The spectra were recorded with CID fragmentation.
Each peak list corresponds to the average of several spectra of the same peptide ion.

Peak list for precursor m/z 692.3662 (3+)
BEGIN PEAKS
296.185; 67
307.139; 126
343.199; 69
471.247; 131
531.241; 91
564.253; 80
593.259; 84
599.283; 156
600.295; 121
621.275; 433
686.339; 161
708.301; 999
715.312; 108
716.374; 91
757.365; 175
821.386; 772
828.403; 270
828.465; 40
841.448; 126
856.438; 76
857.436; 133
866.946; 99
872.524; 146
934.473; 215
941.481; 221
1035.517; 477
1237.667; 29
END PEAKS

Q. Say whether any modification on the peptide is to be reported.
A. Yes. The peptide carries the following: carbamidomethylation on C19.

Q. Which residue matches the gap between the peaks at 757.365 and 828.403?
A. Spacing 71.038 -> alanine (A), residue mass 71.037.

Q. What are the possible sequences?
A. LAASPSETALVTLISGWAC(+57.02)K
Est. probability: 99%

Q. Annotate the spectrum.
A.
- y2, 307.139
- y4, 564.253
- y5, 621.275
- y6, 708.301
- y7, 821.386
- y8, 934.473
- y9, 1035.517
- y16++, 866.946
- b4, 343.199
- b8, 757.365
- b9, 828.403
- b10, 941.481

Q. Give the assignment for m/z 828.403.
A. m/z 828.403: b9, the first 9 residues (LAASPSETA), charge 1+.